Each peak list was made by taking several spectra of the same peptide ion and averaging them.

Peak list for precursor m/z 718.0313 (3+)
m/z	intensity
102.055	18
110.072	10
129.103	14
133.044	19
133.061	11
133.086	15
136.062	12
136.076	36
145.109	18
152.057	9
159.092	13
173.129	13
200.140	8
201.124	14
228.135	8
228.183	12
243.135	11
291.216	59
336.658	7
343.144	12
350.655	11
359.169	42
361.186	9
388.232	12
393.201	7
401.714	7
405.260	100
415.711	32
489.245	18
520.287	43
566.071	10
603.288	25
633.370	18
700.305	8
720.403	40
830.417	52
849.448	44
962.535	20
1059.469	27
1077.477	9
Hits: {"[iTRAQ4plex]-SEQNNIC[Carbamidomethyl]SLIESLDNK[iTRAQ4plex]": "secure"}
PTMs: an iTRAQ 4-plex tag on the N-terminus, carbamidomethylation on C7 and an iTRAQ 4-plex tag on K16
Elemental formula: C83[13C]6H150N24[15N]2O33S
Theoretical neutral mass: 2151.0721 Da
Bond coverage: 12 of 15
Order taken from the database: S1-E2, N5-I6, C7-S8
Fragment matches: imm E (102.06), imm C(cam) (133.04), tag ion (145.11), internal SL-CO (173.13), internal NI-CO (200.14), internal SL (201.12), internal NI (228.14), internal IE (243.14), y1+ (291.22), b2+ (361.19), y2-NH3+ (388.23), y2+ (405.26), b3+ (489.25), y3+ (520.29), b4+ (603.29), y4+ (633.37), b5-NH3+ (700.31), y5+ (720.40), b6+ (830.42), y6+ (849.45), y7+ (962.54), b8-H2O+ (1059.47), b8+ (1077.48)

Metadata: Sample from Plasmodium falciparum. Fragmentation = HCD.